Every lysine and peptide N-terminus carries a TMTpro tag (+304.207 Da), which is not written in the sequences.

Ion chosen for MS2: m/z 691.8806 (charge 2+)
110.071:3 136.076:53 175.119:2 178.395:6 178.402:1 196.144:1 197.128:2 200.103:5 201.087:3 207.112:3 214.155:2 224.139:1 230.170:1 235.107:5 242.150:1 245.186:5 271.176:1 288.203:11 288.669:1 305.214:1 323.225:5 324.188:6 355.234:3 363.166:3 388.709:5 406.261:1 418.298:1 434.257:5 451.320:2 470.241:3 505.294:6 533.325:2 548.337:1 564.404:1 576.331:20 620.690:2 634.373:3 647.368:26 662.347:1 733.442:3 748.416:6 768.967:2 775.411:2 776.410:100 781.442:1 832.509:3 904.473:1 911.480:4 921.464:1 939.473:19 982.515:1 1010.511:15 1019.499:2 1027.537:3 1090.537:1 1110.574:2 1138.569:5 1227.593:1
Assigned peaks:
245.186 → y2+
434.257 → b1+
505.294 → b2+
576.331 → b3+
647.368 → b4+
776.410 → b5+
939.473 → b6+
1010.511 → b7+
1138.569 → b8+
355.234 → y3-H2O+
921.464 → b6-H2O+
406.261 → a1+
548.337 → a3+
748.416 → a5+
911.480 → a6+
982.515 → a7+
1110.574 → a8+
200.103 → internal-AQ
201.087 → internal-AE
207.112 → internal-YA-CO
214.155 → internal-QL-CO
235.107 → internal-YA
242.150 → internal-QL
363.166 → internal-YAQ
136.076 → immonium Y
305.214 → intact tag
Peptide matches:
* EAAAEYAQLL: high, 99%
Theoretical neutral mass: 1381.7414 Da; Bonds covered: 8 of 9; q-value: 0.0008; From protein: Small ribosomal subunit protein eS6A (RPS6A, P0CX37); Neutral mass: 1381.747 Da; Residues the ladder does not order: none

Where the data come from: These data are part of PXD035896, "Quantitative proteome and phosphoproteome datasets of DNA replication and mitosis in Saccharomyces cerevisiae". The origin of the sample is Saccharomyces cerevisiae. Sample details: strain: W303; material: cells; genotype: wild type; medium: YEPD (yeast extract, peptone, glucose); method: TMT isobaric labelling. Protease: trypsin. Fragmentation used: HCD.